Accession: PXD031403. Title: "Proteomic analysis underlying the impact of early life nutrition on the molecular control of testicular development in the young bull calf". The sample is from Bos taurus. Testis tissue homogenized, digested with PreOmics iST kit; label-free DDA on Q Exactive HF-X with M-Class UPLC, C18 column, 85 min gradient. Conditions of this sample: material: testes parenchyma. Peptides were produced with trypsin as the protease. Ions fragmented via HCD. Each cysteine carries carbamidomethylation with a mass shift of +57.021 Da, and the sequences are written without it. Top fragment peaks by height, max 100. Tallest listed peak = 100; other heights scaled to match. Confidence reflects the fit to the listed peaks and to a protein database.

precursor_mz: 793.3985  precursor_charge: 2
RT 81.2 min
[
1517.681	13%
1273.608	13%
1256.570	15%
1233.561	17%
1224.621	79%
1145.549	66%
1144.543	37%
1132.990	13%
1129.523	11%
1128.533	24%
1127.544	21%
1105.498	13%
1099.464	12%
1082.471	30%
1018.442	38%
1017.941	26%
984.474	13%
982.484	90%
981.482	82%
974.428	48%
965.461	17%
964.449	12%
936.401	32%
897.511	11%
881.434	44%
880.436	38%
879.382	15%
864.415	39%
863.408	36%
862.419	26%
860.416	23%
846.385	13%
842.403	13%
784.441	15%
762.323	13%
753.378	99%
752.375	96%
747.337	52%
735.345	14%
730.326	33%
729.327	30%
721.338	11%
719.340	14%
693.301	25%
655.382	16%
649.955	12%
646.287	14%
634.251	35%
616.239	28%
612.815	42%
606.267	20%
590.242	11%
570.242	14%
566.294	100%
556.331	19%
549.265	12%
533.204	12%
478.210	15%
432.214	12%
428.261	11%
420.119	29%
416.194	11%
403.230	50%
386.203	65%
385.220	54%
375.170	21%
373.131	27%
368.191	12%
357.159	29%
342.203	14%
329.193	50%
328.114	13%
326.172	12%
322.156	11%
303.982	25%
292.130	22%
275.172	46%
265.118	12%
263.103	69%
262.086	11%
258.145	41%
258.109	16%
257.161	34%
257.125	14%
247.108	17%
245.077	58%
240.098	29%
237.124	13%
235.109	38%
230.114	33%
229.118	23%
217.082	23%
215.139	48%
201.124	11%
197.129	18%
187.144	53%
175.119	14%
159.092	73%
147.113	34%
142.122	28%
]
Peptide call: DFVPDDLEVQVPGR [90%]
Calculated mass: 1584.7784 Da; Precursor mass error: +2.6 ppm; Protein: Dehydrogenase/reductase SDR family member 12 (DHRS12, A6QP05); Organism: Bos taurus; Observed mass: 1584.782 Da; Stretches of unproven order: D1-F2, P4-D6, L7-E8, V9-Q10, P12-G13
Fragment assignments:
ion	m/z
y1 +R	175.119
y3 +PG	329.193
y4 +V	428.261
y6 +VQ	655.382
y8 +LE	897.511
y11 +PDD	1224.621
y11(2+)	612.815
b2 +DF	263.103
a2	235.109